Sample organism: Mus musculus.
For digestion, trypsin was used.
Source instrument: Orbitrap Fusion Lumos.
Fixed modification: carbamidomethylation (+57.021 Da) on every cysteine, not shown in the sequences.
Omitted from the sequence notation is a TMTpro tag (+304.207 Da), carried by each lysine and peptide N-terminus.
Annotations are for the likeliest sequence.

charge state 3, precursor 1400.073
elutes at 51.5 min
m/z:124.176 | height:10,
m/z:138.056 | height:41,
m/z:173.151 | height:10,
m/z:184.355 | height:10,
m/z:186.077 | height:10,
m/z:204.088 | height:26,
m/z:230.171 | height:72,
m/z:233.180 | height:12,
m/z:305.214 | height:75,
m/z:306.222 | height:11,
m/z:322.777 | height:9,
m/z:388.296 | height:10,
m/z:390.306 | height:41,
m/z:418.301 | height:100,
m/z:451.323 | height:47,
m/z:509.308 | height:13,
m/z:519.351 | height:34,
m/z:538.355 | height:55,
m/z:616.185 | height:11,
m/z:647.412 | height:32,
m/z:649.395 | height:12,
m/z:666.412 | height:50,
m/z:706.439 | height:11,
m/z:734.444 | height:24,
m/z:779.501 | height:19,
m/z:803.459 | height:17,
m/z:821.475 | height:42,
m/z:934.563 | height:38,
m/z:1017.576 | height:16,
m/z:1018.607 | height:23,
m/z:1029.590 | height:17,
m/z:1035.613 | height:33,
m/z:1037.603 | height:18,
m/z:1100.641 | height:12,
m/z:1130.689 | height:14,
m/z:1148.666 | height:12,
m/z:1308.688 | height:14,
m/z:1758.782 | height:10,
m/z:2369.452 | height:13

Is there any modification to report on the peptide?
Nope.

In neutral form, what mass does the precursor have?
4197.197 Da = 3 × (m/z − 1.00728).

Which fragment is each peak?
451.323: y1
538.355: y2
666.412: y3
779.501: y4
1029.590: y6
1100.641: y7
418.301: b1
519.351: b2
647.412: b3
734.444: b4
821.475: b5
934.563: b6
1035.613: b7
649.395: y3-17
803.459: b5-18
1130.689: b8-18
390.306: a1
305.214: tag ion

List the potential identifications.
ITQSSLTICFPEYTGANKYDEAASYIQSK
Confidence: 0.99

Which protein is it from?
Guanine nucleotide-binding protein G(i) subunit alpha-2 (Gnai2, P08752), residues 279 to 307.